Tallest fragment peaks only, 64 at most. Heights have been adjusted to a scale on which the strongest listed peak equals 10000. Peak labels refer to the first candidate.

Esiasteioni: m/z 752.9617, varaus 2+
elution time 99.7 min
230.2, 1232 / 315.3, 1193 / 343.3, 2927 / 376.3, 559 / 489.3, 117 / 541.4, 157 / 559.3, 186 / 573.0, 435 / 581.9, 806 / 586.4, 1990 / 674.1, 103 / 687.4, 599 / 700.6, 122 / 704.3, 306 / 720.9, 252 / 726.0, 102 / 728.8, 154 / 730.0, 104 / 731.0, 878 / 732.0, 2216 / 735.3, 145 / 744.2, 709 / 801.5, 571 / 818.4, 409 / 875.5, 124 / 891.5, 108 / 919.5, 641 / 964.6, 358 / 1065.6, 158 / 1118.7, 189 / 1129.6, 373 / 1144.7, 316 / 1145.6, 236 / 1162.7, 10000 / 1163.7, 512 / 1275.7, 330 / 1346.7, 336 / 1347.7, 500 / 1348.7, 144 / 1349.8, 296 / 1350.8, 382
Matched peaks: 376.3 y1+ +K(tmt), 489.3 y2+ +L, 586.4 y3+ +P, 687.4 y4+ +T, 964.6 y6+ +YN, 1162.7 y8+ +PT, 581.9 y8++, 343.3 b1+ +(tmt)-I, 541.4 b3+ +PT, 704.3 b4+ +Y, 818.4 b5+ +N, 919.5 b6+ +T, 1129.6 b8+ +PL, 1144.7 y8-H2O+, 573.0 y8-H2O++, 315.3 a1+, 744.2 prec-H2O++, 1163.7 y8+ M+1
Potential peptides: {"(tmt)-IPTYNTPLK(tmt)": "very high, 99%"}
PTMs: a TMT 6/10/11-plex tag on the N-terminus and a TMT 6/10/11-plex tag on K9 | Mass error: +1.5 ppm | Explained intensity: 72%

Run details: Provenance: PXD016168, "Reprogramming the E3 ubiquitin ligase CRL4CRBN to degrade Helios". The material is from Homo sapiens. Recorded for this sample: run type: fraction series; strain: Jurkat; material: cells; health: T-cell acute lymphoblastic leukemia cell line; time: 4 hours; tmt channels: vehicle (DMSO) x3, ALV1 1 µM, ALV2 1 µM; fraction: 5. Digest: trypsin. The spectra come from Orbitrap Fusion Lumos, and fragmentation was by CID. Expect fragment mass errors of up to 0.5 m/z.